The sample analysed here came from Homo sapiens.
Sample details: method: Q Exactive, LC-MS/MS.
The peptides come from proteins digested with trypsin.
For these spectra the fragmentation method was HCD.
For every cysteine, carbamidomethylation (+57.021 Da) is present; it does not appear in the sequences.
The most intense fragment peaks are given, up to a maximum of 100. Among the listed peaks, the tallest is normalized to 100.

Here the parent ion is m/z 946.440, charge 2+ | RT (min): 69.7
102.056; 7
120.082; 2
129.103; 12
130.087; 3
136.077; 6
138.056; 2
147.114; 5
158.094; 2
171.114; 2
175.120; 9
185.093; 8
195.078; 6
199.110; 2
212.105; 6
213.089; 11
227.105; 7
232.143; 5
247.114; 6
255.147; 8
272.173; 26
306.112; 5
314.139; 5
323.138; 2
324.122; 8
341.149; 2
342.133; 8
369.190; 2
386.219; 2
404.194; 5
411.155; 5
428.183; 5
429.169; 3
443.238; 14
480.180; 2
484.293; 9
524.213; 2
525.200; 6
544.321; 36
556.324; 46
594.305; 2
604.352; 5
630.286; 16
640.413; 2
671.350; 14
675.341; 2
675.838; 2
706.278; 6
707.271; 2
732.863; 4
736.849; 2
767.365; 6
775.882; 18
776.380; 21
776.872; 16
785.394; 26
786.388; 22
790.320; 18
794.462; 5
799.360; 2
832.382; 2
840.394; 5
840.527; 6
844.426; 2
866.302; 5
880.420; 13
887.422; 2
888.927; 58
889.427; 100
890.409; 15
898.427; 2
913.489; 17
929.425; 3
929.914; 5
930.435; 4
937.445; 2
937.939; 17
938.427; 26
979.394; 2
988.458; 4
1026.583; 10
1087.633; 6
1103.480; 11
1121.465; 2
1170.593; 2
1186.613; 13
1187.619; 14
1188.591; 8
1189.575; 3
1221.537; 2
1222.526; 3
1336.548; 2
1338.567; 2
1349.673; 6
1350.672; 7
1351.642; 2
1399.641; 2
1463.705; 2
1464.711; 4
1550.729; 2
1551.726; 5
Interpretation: N[+0.9840]PESNYCLKNDLGNPR
Assignment confidence: 55%
Close rivals: NPESN[+0.9840]YCLKNDLGNPR 40%
Annotation, taking the likeliest candidate:
889.427 → y15²⁺ isotope
888.927 → y15²⁺
556.324 → y5
272.173 → y2
785.394 → y7
776.380 → y13²⁺ isotope
775.882 → y13²⁺
913.489 → y8
937.939 → p-NH3²⁺
1187.619 → y10 isotope
671.350 → y6
443.238 → y4
880.420 → y15-NH3²⁺
1186.613 → y10
213.089 → b2
1026.583 → y9
175.120 → y1
324.122 → b3-H2O
342.133 → b3
255.147 → y2-NH3
185.093 → a2
1350.672 → y11 isotope
227.105 → internal-PE
102.056 → Imm-E
706.278 → b6
195.078 → b2-H2O
525.200 → b5-H2O
767.365 → y13-NH3²⁺
136.077 → Imm-Y
212.105 → internal-NP
1349.673 → y11
428.183 → internal-PESN
411.155 → b4-H2O
314.139 → a3
840.394 → y14²⁺
866.302 → b7
429.169 → b4
1463.705 → y12
937.445 → p-H2O²⁺
979.394 → b8
386.219 → y3
369.190 → y3-NH3
1336.548 → b11
1550.729 → y13
158.094 → y1-NH3
199.110 → internal-PE-CO
675.838 → y11²⁺ isotope
675.341 → y11²⁺
1221.537 → b10
171.114 → internal-LG